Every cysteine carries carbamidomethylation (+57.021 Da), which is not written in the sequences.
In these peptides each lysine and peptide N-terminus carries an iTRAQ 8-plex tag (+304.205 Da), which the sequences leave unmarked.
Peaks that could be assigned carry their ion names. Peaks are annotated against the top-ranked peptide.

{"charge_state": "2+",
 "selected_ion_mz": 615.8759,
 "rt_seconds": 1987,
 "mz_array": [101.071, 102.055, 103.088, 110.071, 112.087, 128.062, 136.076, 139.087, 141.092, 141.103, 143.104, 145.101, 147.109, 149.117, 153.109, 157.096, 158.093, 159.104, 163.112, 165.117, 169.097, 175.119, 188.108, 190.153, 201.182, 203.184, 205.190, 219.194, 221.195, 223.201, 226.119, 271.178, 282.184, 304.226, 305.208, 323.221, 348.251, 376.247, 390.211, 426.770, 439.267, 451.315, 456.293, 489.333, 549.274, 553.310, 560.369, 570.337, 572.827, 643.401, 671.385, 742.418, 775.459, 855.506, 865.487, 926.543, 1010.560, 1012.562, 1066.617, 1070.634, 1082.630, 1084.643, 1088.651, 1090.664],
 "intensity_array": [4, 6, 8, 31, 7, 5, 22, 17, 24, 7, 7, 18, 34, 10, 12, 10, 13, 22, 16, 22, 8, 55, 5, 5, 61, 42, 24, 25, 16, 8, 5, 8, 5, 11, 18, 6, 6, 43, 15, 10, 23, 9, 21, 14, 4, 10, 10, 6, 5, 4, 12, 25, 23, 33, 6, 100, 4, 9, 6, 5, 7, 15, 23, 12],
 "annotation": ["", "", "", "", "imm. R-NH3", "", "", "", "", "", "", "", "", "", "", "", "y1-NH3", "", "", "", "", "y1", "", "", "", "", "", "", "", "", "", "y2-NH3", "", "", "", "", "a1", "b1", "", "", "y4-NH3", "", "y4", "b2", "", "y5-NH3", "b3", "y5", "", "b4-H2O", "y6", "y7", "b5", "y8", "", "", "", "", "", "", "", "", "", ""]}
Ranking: {"ALATNPALR": "almost certain"}
Molecular formula: C47[13C]7H95N16[15N]O15
Precursor error: -2.1 ppm
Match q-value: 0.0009
Observed mass: 1229.737 Da
Order taken from the database: P6-L8

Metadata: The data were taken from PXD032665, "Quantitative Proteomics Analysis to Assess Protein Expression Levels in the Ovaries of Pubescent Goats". Sample species: Capra hircus. Sample conditions: strain: Anhui white goat; material: ovary; itraq mix: prepubertal and pubertal ovaries. The peptides result from digestion with trypsin. These spectra were measured on Q Exactive HF.